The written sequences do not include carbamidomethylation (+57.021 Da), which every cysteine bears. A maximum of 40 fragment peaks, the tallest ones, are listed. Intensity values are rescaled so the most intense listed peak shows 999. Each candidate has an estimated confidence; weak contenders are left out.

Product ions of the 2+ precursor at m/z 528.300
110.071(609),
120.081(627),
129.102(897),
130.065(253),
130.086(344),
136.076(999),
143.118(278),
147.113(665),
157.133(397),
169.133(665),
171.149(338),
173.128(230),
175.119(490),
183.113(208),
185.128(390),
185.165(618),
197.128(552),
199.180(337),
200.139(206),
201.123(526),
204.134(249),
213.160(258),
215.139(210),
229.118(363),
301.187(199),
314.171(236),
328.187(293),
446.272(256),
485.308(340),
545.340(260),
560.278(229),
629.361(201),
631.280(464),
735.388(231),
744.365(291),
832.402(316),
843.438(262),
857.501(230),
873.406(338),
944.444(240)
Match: VLDLIAHM[+15.9949]K
Certainty: 0.90
Intensity explained: 26% | Backbone bonds with an ion: 3 of 8 | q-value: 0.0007 | Neutral mass: 1054.585 Da | Stretches of unproven order: V1-L2, L4-M8
Annotated peaks:
110.071(609) (Imm-H),
120.081(627) (unknown),
129.102(897) (y1-H2O),
130.065(253) (unknown),
130.086(344) (y1-NH3),
136.076(999) (unknown),
143.118(278) (unknown),
147.113(665) (y1),
157.133(397) (unknown),
169.133(665) (unknown),
171.149(338) (unknown),
173.128(230) (unknown),
175.119(490) (unknown),
183.113(208) (unknown),
185.128(390) (unknown),
185.165(618) (a2),
197.128(552) (unknown),
199.180(337) (unknown),
200.139(206) (unknown),
201.123(526) (unknown),
204.134(249) (unknown),
213.160(258) (b2),
215.139(210) (unknown),
229.118(363) (unknown),
301.187(199) (unknown),
314.171(236) (unknown),
328.187(293) (b3),
446.272(256) (unknown),
485.308(340) (unknown),
545.340(260) (unknown),
560.278(229) (unknown),
629.361(201) (unknown),
631.280(464) (unknown),
735.388(231) (unknown),
744.365(291) (unknown),
832.402(316) (unknown),
843.438(262) (y7),
857.501(230) (unknown),
873.406(338) (unknown),
944.444(240) (unknown)

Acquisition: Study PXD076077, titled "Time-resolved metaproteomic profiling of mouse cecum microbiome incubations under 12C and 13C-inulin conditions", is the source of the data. Proteolysis was carried out with trypsin. Measured on Orbitrap Fusion (HCD).